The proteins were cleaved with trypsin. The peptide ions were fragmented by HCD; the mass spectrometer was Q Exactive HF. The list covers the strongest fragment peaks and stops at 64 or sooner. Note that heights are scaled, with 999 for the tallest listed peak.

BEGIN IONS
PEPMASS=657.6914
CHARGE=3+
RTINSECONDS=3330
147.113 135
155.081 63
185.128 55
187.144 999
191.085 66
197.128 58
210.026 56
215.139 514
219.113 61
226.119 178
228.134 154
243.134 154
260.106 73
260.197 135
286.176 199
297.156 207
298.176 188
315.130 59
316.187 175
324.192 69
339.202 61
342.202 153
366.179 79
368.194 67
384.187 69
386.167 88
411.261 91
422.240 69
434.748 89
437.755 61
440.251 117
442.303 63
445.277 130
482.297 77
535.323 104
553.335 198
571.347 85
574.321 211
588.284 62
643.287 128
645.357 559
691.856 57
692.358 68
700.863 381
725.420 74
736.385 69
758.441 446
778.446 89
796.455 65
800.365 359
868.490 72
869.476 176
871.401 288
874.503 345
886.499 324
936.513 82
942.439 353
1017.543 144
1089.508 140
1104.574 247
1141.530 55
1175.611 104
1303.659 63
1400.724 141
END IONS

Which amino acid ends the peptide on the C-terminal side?
That is lysine (K).

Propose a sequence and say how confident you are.
#1 TLTIAAPGAASMQLAENALK - 99%

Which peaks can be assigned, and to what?
147.113 -> y1, 155.081 -> PG internal, 185.128 -> IA internal, 187.144 -> a2, 197.128 -> b2-H2O, 215.139 -> b2, 226.119 -> APG internal, 260.106 -> MQ internal, 260.197 -> y2, 286.176 -> TIA internal, 297.156 -> AAPG internal, 298.176 -> b3-H2O, 315.130 -> AEN internal, 316.187 -> b3, 384.187 -> PGAAS internal, 386.167 -> AENA internal, 411.261 -> b4-H2O, 434.748 -> y8-H2O^2, 445.277 -> y4, 482.297 -> b5-H2O, 553.335 -> b6-H2O, 571.347 -> b6, 574.321 -> y5, 645.357 -> y6, 691.856 -> y14-H2O^2, 692.358 -> y14-NH3^2, 700.863 -> y14^2, 725.420 -> b8, 736.385 -> y15^2, 758.441 -> y7, 778.446 -> b9-H2O, 796.455 -> b9, 868.490 -> y8-H2O, 869.476 -> y8-NH3, 886.499 -> y8, 936.513 -> b11-H2O, 1017.543 -> y9, 1104.574 -> y10, 1175.611 -> y11, 1303.659 -> y13, 1400.724 -> y14

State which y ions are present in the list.
y1, y2, y4, y5, y6, y7, y8, y9, y10, y11, y13, y14 and y15.